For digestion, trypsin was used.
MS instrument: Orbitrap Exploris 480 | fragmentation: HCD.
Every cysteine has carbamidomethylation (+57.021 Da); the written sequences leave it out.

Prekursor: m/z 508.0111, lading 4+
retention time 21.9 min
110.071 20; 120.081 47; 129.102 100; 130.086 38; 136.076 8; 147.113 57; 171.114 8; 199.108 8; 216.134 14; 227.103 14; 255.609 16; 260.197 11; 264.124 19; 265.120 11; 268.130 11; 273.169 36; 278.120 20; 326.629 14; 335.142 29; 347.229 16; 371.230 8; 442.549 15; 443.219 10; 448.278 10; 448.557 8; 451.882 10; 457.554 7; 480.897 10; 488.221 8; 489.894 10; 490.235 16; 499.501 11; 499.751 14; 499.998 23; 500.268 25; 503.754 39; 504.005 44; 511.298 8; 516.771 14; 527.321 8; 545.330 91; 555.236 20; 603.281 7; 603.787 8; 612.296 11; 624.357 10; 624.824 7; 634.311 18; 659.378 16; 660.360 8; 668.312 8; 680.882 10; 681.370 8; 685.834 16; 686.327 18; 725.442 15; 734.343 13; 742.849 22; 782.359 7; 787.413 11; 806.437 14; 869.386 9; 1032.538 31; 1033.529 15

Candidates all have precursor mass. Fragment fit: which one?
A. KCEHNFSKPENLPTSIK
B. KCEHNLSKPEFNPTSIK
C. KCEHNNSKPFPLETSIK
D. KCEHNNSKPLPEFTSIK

The answer is B, KCEHNLSKPEFNPTSIK. Matching the b and y ions to the spectrum gives 13 for A, 21 for B, 10 for C and 10 for D.

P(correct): 99%
Assigned peaks: imm. H = 110.071 | imm. F = 120.081 | y1-H2O = 129.102 | y1-NH3 = 130.086 | y1 = 147.113 | internal-PT-CO = 171.114 | internal-PT = 199.108 | internal-SK = 216.134 | internal-PE = 227.103 | y2 = 260.197 | y5(2+) = 273.169 | b4(2+) = 278.120 | b5-NH3(2+) = 326.629 | b5(2+) = 335.142 | y3 = 347.229 | y4 = 448.278 | b11(3+) = 457.554 | b8-H2O(2+) = 490.235 | parent-NH3(4+) = 503.754 | parent-NH3(4+)+i = 504.005 | y9(2+) = 516.771 | y5-H2O = 527.321 | y5 = 545.330 | b4 = 555.236 | b10-H2O(2+) = 603.281 | b10-NH3(2+) = 603.787 | b10(2+) = 612.296 | y16(3+) = 634.311 | y6 = 659.378 | y12(2+) = 680.882 | b11(2+) = 685.834 | b12-NH3(2+) = 734.343 | b12(2+) = 742.849 | b6 = 782.359 | y7 = 806.437 | b7 = 869.386 | y9 = 1032.538